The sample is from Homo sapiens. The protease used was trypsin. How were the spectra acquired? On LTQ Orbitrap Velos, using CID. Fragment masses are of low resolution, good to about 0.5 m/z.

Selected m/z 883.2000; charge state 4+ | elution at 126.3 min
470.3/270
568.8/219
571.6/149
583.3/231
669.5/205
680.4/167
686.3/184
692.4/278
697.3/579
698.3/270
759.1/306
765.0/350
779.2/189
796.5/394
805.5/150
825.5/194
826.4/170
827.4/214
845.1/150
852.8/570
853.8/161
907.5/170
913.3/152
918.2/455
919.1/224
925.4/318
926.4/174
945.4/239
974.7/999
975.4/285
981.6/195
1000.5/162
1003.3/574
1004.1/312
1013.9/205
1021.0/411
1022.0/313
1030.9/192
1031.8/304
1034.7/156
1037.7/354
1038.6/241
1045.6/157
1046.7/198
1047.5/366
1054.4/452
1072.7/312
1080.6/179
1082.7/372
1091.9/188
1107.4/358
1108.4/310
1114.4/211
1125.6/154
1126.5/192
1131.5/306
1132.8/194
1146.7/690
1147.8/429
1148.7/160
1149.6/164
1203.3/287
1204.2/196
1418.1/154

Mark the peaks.
m/z 470.3: y5
m/z 571.6: b11²⁺
m/z 583.3: y6
m/z 697.3: y7
m/z 698.3: y7 M+1
m/z 765.0: b22³⁺
m/z 796.5: y8
m/z 852.8: b16²⁺
m/z 907.5: y9-H2O
m/z 918.2: b17²⁺
m/z 925.4: y9
m/z 926.4: y9 M+1
m/z 945.4: b27³⁺
m/z 974.7: b18²⁺
m/z 1003.3: b19²⁺
m/z 1021.0: b29³⁺
m/z 1046.7: b20²⁺
m/z 1054.4: y10
m/z 1125.6: y11
m/z 1131.5: y22²⁺
m/z 1146.7: b22²⁺
m/z 1203.3: b23²⁺

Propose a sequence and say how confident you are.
{"TIGTK[Label:13C(6)15N(2)]PVAHIDQFTADMLGSAELAEEVNLNGSGK[Label:13C(6)15N(2)]": 0.99}

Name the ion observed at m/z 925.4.
The peak at m/z 925.4 comes from y9, that is, the last 9 residues (EVNLNGSGK), charge 1+.

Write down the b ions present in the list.
b11, b16, b17, b18, b19, b20, b22, b23, b27 and b29.